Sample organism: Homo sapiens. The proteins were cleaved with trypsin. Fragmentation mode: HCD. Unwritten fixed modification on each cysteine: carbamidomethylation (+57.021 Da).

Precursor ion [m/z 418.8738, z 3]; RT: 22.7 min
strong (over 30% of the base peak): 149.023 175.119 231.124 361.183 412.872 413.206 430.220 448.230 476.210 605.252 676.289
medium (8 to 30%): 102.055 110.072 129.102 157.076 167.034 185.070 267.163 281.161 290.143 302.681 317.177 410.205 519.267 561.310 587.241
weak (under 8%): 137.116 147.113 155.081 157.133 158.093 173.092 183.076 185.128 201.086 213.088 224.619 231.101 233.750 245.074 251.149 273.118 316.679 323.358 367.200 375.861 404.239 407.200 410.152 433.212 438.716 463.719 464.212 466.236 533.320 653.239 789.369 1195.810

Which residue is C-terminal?
Arginine (R).

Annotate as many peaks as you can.
175.119	y1
290.143	y2
361.183	y3
476.210	y4
605.252	y5
676.289	y6
789.369	y7
463.719	y8²⁺
375.861	y10³⁺
201.086	b2
466.236	b4
158.093	y1-NH3
273.118	y2-NH3
587.241	y5-H2O
183.076	b2-H2O
448.230	b4-H2O
224.619	b4-H2O²⁺
561.310	b5-H2O
281.161	b5-H2O²⁺
316.679	b6-H2O²⁺
438.716	b8-H2O²⁺
102.055	a1
173.092	a2
412.872	precursor-H2O³⁺
157.133	IA-CO internal
185.128	IA internal
245.074	ED internal
251.149	HI internal
110.072	imm H

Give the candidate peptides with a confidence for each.
EAKHIAEDADR
ID confidence: very strong